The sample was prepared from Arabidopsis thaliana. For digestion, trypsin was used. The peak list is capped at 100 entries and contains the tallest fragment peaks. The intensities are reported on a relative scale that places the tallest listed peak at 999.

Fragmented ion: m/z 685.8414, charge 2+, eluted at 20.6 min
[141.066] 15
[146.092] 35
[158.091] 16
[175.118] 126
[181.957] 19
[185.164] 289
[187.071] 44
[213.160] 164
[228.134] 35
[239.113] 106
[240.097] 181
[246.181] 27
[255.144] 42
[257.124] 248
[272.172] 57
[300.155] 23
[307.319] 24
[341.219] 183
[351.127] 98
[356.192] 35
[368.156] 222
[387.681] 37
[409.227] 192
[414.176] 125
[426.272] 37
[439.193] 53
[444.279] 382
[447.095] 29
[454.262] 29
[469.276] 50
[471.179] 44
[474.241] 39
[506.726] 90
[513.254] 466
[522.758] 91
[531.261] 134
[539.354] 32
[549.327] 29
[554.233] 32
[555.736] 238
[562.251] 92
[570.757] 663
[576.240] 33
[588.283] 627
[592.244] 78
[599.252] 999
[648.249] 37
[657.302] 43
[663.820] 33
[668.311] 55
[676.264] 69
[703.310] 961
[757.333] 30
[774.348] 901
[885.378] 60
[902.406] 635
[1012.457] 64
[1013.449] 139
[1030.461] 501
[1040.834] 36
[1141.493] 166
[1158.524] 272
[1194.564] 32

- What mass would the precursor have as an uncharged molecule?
  Subtract 1.00728 from the m/z and multiply the result by 2: 1369.668 Da.

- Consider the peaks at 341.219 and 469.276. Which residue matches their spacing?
  Subtraction gives 128.057, which matches the residue mass of glutamine (Q) (128.059).

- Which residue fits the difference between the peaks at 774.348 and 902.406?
  They sit 128.058 apart, and that matches glutamine (Q) (residue mass 128.059).

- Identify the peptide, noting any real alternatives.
  IVQQQAN[Deamidated]GGGGGQR
P(correct): 0.99

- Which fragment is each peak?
  y1 (175.118), y5 (474.241), y6 (531.261), y7 (588.283), y8 (703.310), y9 (774.348), y9 2+ (387.681), y10 (902.406), y11 (1030.461), y12 (1158.524), b2 (213.160), b3 (341.219), b4 (469.276), y1-NH3 (158.091), y10-NH3 (885.378), y11-NH3 (1013.449), y12-NH3 (1141.493), a2 (185.164), int AN[Deamidated] (187.071), int VQ (228.134), int QQ (257.124), int VQQ (356.192)

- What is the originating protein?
  Ribosome maturation factor (UIEF1, F4JN76), residues 212 to 225 (not unique: other genes encoding it, 5).

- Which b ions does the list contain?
  b2, b3 and b4.